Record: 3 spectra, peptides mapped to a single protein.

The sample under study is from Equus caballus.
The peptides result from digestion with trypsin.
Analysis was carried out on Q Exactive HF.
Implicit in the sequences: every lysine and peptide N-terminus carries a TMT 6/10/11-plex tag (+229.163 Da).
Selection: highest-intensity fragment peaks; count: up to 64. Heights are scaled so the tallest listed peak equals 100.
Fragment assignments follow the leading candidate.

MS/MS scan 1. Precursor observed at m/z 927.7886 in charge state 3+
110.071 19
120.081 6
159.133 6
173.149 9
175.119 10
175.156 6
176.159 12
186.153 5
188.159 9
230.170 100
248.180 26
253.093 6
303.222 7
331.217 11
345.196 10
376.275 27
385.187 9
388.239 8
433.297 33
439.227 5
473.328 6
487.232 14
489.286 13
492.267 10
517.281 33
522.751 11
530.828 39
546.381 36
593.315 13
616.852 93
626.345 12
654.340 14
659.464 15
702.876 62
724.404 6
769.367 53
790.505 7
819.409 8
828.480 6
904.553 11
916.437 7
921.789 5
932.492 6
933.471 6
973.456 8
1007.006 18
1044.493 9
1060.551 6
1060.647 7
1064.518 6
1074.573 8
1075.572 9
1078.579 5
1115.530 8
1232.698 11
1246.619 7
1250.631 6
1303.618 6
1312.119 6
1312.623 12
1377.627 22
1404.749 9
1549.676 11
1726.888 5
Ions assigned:
m/z 230.170: intact tag
m/z 616.852: y_9++
m/z 702.876: y_11++
m/z 769.367: b_5
m/z 530.828: y_7++
m/z 546.381: y_3
m/z 433.297: y_2
m/z 517.281: b_3
m/z 376.275: y_1
m/z 1377.627: b_11
m/z 110.071: imm(H)
m/z 1007.006: y_17++
m/z 659.464: y_4
m/z 654.340: b_4
m/z 487.232: b_7++
m/z 489.286: a_3
m/z 626.345: a_4
m/z 1549.676: b_13
m/z 522.751: b_8++
m/z 904.553: y_6
m/z 331.217: b_1
m/z 1232.698: y_9
m/z 1044.493: b_8
m/z 1404.749: y_11
m/z 385.187: b_5++
m/z 1115.530: b_9
m/z 973.456: b_7
m/z 388.239: b_2
m/z 790.505: y_5
m/z 916.437: b_6
m/z 1060.647: y_7
m/z 303.222: a_1
m/z 120.081: imm(F)
m/z 253.093: internal-HD
m/z 1064.518: y_18++
m/z 933.471: y_16++
m/z 921.789: precursor-H2O+++
Best match: TGEHDFGAAFDGDGDRNMILGK, very high, 99%

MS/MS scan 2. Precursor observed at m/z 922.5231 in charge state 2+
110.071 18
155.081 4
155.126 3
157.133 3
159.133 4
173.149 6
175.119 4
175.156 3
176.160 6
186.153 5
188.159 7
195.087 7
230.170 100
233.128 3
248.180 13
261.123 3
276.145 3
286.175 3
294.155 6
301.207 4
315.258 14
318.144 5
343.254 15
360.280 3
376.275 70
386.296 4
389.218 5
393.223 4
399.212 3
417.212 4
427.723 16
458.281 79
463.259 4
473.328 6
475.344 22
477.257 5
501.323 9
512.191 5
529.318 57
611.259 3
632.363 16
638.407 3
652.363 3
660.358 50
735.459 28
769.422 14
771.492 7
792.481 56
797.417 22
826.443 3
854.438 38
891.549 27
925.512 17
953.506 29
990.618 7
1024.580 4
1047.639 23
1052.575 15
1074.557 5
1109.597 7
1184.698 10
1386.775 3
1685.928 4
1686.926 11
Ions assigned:
m/z 230.170: intact tag
m/z 458.281: b_2
m/z 376.275: y_1
m/z 529.318: b_3
m/z 792.481: y_5
m/z 660.358: b_4
m/z 854.438: b_6
m/z 953.506: b_7
m/z 735.459: y_4
m/z 891.549: y_6
m/z 1047.639: y_8
m/z 475.344: y_2
m/z 797.417: b_5
m/z 110.071: imm(H)
m/z 925.512: a_7
m/z 427.723: b_6++
m/z 632.363: a_4
m/z 1052.575: b_8
m/z 343.254: b_1
m/z 769.422: a_5
m/z 315.258: a_1
m/z 1184.698: y_9
m/z 501.323: a_3
m/z 195.087: internal-HG
m/z 990.618: y_7
m/z 1109.597: b_9
m/z 294.155: internal-HGV
m/z 477.257: b_7++
m/z 318.144: internal-GPY
m/z 155.081: internal-GP
m/z 1024.580: a_8
m/z 417.212: internal-VGPY
m/z 393.223: internal-HGVV
m/z 1386.775: y_11
m/z 233.128: internal-PY-CO
m/z 638.407: y_3
m/z 261.123: internal-PY
m/z 826.443: a_6
Best match: IDAMHGVVGPYVK, very high, 99%

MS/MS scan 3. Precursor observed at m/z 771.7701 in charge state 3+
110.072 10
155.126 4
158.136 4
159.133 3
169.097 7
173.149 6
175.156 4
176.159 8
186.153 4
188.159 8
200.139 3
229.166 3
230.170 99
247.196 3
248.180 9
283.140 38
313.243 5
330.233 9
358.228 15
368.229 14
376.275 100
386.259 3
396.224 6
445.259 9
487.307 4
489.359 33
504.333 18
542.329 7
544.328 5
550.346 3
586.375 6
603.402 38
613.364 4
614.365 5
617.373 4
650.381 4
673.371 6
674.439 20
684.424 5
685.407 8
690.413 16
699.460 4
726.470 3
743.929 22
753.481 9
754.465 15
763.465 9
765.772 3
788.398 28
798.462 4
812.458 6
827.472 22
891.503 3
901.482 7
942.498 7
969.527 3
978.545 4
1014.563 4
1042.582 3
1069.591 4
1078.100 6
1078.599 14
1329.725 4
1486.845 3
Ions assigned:
m/z 376.275: y_1
m/z 230.170: intact tag
m/z 788.398: b_5
m/z 827.472: y_4
m/z 743.929: b_9++
m/z 504.333: y_2
m/z 690.413: y_3
m/z 754.465: y_8-H2O++
m/z 358.228: b_1
m/z 110.072: imm(H)
m/z 763.465: y_8++
m/z 330.233: a_1
m/z 445.259: b_2
m/z 901.482: b_6
m/z 942.498: y_5
m/z 586.375: internal-LKD
m/z 812.458: b_10++
m/z 673.371: b_4
m/z 544.328: b_3
m/z 1014.563: b_7
m/z 978.545: y_12++
m/z 487.307: y_2-NH3
m/z 699.460: internal-DILK
m/z 650.381: y_6++
m/z 765.772: precursor-H2O+++
m/z 1486.845: b_9
m/z 969.527: b_12++
Best match: QSVEDILKDHWQK, very high, 99%

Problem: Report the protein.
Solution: Phosphoglucomutase-1 (PGM1, F6X8Q2).

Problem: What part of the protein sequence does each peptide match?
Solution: IDAMHGVVGPYVK (222-234), TGEHDFGAAFDGDGDRNMILGK (278-299), QSVEDILKDHWQK (407-419).

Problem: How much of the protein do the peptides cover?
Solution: 8% (48 of 592 residues).